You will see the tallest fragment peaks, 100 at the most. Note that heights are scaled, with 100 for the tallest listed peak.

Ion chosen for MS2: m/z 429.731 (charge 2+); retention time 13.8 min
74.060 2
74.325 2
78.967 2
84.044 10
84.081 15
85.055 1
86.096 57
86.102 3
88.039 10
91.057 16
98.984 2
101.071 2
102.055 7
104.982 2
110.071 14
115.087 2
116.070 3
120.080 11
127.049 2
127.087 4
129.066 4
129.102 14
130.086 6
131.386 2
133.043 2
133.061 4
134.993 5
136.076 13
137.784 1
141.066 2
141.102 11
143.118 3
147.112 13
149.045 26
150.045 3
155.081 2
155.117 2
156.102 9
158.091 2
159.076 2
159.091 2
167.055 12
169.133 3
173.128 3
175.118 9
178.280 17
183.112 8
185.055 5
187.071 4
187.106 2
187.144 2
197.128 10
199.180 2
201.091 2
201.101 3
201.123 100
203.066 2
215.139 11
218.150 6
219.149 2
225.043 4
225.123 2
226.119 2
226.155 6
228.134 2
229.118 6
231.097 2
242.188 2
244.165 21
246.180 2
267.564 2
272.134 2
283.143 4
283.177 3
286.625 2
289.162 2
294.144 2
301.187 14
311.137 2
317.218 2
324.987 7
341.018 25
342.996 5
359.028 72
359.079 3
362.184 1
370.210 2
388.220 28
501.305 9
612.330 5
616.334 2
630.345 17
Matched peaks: 147.112 (y1), 244.165 (y2), 301.187 (y3), 388.220 (y4), 501.305 (y5), 630.345 (y6), 229.118 (b2), 129.102 (y1-18), 130.086 (y1-17), 226.155 (y2-18), 283.177 (y3-18), 370.210 (y4-18), 612.330 (y6-18), 88.039 (a1), 201.123 (a2), 84.044 (imm E-18), 84.081 (imm K-17), 86.096 (imm L/I), 102.055 (imm E)
Possible peptides:
#1 DIEISGPK (prob. 99%)
Theoretical neutral mass: 857.4494 Da | Bonds covered: 6 of 7 | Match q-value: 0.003 | Protein: Neuroblast differentiation-associated protein AHNAK (AHNAK, Q09666) | Organism: Homo sapiens | Peptide ends: one end was not made by the enzyme

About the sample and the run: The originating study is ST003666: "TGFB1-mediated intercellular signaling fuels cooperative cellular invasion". The sample under study is from Homo sapiens. Sample conditions: material: conditioned medium; strain: follower subpopulation. enzyme=trypsin. Data were collected with HCD fragmentation on Thermo Orbitrap Fusion Lumos Tribrid.